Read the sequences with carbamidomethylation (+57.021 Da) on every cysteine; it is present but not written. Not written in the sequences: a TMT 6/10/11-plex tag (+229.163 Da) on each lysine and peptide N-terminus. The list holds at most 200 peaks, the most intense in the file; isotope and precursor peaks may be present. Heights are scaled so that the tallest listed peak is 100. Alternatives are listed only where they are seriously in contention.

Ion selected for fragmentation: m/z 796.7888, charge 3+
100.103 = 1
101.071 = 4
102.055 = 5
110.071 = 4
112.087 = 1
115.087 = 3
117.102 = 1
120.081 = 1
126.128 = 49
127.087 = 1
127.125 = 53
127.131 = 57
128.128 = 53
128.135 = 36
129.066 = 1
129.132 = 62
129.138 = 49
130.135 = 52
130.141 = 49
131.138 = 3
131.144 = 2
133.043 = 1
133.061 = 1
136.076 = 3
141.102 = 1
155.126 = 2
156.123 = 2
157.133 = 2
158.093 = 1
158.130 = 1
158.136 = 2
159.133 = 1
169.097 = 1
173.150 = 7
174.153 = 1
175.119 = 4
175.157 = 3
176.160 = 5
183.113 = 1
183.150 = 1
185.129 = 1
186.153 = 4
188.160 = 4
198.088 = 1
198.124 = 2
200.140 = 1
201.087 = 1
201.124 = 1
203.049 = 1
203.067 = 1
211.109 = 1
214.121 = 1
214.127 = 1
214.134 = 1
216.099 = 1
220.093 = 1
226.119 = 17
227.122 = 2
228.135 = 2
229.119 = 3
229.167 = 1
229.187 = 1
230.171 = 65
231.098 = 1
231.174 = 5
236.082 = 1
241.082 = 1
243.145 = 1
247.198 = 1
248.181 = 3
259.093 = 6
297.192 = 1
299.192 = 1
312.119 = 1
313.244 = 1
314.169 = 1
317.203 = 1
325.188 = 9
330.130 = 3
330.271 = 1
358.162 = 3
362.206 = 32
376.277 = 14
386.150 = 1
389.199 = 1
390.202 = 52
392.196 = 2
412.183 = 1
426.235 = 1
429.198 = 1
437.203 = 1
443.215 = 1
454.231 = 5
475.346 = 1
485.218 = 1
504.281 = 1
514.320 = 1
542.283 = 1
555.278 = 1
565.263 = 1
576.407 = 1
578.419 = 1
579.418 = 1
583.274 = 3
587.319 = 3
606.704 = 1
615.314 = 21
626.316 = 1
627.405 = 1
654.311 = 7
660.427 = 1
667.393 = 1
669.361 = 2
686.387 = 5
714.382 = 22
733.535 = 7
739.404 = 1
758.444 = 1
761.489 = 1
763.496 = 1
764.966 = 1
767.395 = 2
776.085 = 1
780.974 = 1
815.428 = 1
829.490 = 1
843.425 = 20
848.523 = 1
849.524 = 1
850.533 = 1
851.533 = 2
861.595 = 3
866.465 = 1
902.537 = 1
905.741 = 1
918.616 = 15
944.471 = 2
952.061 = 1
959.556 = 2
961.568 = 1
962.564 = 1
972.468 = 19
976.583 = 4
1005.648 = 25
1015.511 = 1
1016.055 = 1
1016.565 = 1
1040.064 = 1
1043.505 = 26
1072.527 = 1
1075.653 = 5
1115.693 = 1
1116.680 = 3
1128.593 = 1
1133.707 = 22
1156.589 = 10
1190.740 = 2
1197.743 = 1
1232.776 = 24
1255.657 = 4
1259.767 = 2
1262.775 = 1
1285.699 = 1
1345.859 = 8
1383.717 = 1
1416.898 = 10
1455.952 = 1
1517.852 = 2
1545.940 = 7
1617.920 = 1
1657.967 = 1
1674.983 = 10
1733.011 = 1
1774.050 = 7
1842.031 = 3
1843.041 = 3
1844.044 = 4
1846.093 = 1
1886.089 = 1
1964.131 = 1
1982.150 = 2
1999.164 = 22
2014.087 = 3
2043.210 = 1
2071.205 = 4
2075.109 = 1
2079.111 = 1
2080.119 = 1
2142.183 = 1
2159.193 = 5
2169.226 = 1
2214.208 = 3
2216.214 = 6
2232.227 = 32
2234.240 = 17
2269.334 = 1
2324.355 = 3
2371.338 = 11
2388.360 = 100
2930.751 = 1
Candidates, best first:
1) CPQVEEAIVQSGQKK (0.99)
Modified residues: only the fixed ones; Theoretical neutral mass: 2387.3451 Da; Error: -0.2 ppm; Protein: Guanine nucleotide-binding protein-like 3 (GNL3, Q9BVP2)
Assigned peaks:
ion	m/z
Imm-Q	101.07
Imm-E	102.06
reporter	126.13
reporter	127.13
reporter	127.13
reporter	128.13
reporter	128.14
reporter	129.13
reporter	129.14
reporter	130.14
reporter	130.14
reporter	131.14
reporter	131.14
Imm-C(cam)	133.04
internal AI-CO	157.13
internal AI	185.13
internal QS-H2O	198.09
internal PQ-CO	198.12
internal QV-CO	200.14
internal EA	201.09
internal VE-CO	201.12
internal VE-H2O	211.11
internal QS	216.10
internal PQ	226.12
internal PQ isotope	227.12
internal QV	228.14
internal VE	229.12
tag ion	230.17
internal EE-CO	231.10
tag ion isotope	231.17
internal EE-H2O	241.08
internal EE	259.09
internal EEA-H2O	312.12
internal EAI	314.17
internal PQV	325.19
internal EEA	330.13
internal VEE	358.16
a1	362.21
y1	376.28
b1	390.20
internal VEEA	429.20
internal EEAI	443.22
internal PQVE	454.23
internal PQVEE	583.27
a3	587.32
b3	615.31
internal PQVEEA	654.31
a4	686.39
b4	714.38
y2	733.54
y10-NH3^2+	764.97
a5	815.43
b5	843.43
y3	861.60
y4	918.62
a6	944.47
b6	972.47
y5	1005.65
a7	1015.51
b7	1043.51
y6-H2O	1115.69
y6-NH3	1116.68
a8	1128.59
y6	1133.71
b8	1156.59
y7	1232.78
b9	1255.66
y8	1345.86
b10	1383.72
y9	1416.90
y10	1545.94
y11-NH3	1657.97
y11	1674.98
y12	1774.05
y14-NH3	1982.15
y14	1999.16
p	2388.36

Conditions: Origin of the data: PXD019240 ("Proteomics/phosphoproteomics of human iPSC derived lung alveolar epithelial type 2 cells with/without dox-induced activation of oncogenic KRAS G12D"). The sample was obtained from Homo sapiens. Sample conditions: strain: iPSC line with NKX2-1 GFP and SFTPC tdTomato reporters; material: iPSC-derived alveolar epithelial type 2 cells; genotype: doxycycline-inducible KRAS G12D in AAVS1; extract: whole proteome; tmt mix: doxycycline vs vehicle. The proteins underwent trypsin digestion. Acquired on Q Exactive HF-X. Note that fragments of known charge are reported as if singly charged.